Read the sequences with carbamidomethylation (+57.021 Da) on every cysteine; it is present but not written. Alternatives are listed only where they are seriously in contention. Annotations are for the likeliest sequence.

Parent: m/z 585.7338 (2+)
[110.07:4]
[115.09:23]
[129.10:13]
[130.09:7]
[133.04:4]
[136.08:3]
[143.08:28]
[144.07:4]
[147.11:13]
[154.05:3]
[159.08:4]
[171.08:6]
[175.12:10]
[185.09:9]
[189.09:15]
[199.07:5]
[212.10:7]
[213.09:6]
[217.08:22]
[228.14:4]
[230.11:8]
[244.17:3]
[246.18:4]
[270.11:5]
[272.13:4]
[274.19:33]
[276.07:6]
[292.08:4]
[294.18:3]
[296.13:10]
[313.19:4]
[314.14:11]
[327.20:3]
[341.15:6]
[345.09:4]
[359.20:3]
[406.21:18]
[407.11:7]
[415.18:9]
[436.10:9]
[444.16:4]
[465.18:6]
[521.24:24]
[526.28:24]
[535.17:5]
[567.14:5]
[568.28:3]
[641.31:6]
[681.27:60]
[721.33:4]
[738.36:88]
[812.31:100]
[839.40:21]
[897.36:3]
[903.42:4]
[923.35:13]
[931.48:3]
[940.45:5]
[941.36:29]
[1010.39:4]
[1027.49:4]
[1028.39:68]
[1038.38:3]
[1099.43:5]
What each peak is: {"115.09": "a2", "129.10": "y1-18", "130.09": "y1-17", "133.04": "immonium C(cam)", "143.08": "b2", "147.11": "y1", "159.08": "int. AS", "189.09": "int. SE-28", "199.07": "int. SE-18", "212.10": "b3-18", "217.08": "int. SE", "230.11": "b3", "246.18": "y2", "276.07": "int. CD", "292.08": "int. MC", "341.15": "b4-18", "406.21": "y3", "407.11": "int. MCD", "436.10": "int. CDC", "521.24": "y4", "535.17": "int. CDCV", "567.14": "int. MCDC", "681.27": "y5", "812.31": "y6", "923.35": "y7-18", "941.36": "y7", "1010.39": "y8-18", "1028.39": "y8", "1099.43": "y9"}
Rank 1: AASEMCDCVK
Match probability: 0.99
Chemical formula: C44H75N13O18S3
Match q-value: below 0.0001
Neutral mass: 1169.453 Da
Order not shown by the fragments: none

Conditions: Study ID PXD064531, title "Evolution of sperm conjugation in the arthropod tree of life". Sample details: organism: Cuerna striata; material: spermatostyles (pooled from several males); extract: SDS-PAGE gel slice, in-gel tryptic digest; fraction: gel slice 2. Cleavage enzyme: trypsin. The data come from Orbitrap Fusion Lumos.